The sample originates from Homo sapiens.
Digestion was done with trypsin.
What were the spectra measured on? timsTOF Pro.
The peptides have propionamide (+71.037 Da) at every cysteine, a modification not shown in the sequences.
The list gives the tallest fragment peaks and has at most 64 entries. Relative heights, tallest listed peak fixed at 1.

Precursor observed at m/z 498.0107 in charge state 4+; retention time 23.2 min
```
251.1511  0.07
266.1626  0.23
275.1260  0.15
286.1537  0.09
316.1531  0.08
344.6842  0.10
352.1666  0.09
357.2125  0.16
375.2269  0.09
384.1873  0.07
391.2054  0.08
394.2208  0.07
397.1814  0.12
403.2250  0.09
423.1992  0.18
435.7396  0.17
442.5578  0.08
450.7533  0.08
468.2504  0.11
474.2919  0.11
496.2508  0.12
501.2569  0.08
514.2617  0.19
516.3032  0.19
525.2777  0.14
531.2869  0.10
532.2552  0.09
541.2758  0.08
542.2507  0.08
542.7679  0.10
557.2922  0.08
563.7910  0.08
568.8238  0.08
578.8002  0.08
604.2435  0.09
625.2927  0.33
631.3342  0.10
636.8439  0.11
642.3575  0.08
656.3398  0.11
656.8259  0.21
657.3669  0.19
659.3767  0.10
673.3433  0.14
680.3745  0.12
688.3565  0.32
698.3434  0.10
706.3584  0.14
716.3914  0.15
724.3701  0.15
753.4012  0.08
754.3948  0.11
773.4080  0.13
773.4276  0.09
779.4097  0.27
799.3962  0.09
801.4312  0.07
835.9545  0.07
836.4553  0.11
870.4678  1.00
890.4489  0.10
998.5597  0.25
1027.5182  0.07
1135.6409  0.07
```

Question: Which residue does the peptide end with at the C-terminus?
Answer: It is lysine (K).

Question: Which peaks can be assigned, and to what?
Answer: 870.4678 = y9, 779.4097 = y15 2+, 998.5597 = y10, 656.8259 = b13-H2O 2+, 516.3032 = int(IHHK), 423.1992 = int(GN(deam)IH), 435.7396 = y9 2+, 357.2125 = y3-H2O, 716.3914 = y7, 773.4080 = y8, 397.1814 = int(PGGGQ), 496.2508 = int(PGGGQV), 636.8439 = y12 2+, 836.4553 = y16 2+ iso1, 474.2919 = y4, 659.3767 = y6, 375.2269 = y3, 799.3962 = b16-NH3 2+, 604.2435 = b6, 642.3575 = y6-NH3, 835.9545 = y16 2+, 1135.6409 = y11

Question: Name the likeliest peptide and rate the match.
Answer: CGSLGN(deam)IHHKPGGGQVEVK 90%